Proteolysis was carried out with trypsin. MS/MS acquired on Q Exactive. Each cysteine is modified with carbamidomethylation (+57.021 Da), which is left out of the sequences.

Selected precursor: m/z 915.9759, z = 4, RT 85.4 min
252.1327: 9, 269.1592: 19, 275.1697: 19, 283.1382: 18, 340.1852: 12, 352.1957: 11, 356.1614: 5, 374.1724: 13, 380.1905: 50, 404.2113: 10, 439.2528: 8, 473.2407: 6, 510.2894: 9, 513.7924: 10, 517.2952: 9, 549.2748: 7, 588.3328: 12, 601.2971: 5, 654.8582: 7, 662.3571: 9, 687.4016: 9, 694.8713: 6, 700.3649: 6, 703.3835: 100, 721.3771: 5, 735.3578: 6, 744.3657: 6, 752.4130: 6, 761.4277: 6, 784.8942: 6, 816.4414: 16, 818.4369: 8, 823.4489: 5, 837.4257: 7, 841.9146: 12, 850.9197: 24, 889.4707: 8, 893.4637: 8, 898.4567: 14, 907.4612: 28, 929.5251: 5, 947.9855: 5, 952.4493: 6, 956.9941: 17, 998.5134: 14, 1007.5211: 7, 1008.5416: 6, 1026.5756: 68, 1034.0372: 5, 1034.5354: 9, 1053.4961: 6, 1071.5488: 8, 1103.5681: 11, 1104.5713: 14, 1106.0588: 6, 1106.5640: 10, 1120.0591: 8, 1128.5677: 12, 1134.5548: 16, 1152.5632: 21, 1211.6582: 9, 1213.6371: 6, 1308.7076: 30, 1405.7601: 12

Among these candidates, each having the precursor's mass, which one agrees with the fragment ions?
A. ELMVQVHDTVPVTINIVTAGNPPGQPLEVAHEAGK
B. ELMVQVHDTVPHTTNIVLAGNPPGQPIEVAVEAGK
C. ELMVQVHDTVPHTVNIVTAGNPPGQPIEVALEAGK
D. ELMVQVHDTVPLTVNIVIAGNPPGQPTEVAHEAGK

The answer is C, ELMVQVHDTVPHTVNIVTAGNPPGQPIEVALEAGK. The matched b and y ions number 12 for A, 11 for B, 29 for C and 11 for D.

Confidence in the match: 99%
Peak assignments: 252.1327 is int PPG, 275.1697 is y3+, 283.1382 is int PGQ, 340.1852 is int PIE, 356.1614 is b3-H2O+, 374.1724 is b3+, 380.1905 is int PPGQ, 404.2113 is y4+, 439.2528 is int PIEV, 473.2407 is b4+, 510.2894 is int PIEVA, 513.7924 is y10++, 517.2952 is y5+, 549.2748 is int PHTVN, 588.3328 is y6+, 601.2971 is b5+, 654.8582 is y13++, 662.3571 is int PHTVNI, 687.4016 is y7+, 694.8713 is y14-NH3++, 700.3649 is b6+, 703.3835 is y14++, 735.3578 is b13-H2O++, 744.3657 is b13++, 784.8942 is b14-H2O++, 816.4414 is y8+, 837.4257 is b7+, 841.9146 is b15-H2O++, 850.9197 is b15++, 898.4567 is b16-H2O++, 907.4612 is b16++, 929.5251 is y9+, 947.9855 is b17-H2O++, 952.4493 is b8+, 956.9941 is b17++, 998.5134 is b18-H2O++, 1007.5211 is b18++, 1026.5756 is y10+, 1034.0372 is b19-H2O++, 1034.5354 is b19-H2O++ isotope, 1053.4961 is b9+, 1071.5488 is b20++, 1120.0591 is b21-NH3++, 1128.5677 is b21++, 1134.5548 is b10-H2O+, 1152.5632 is b10+, 1211.6582 is y12+, 1308.7076 is y13+, 1405.7601 is y14+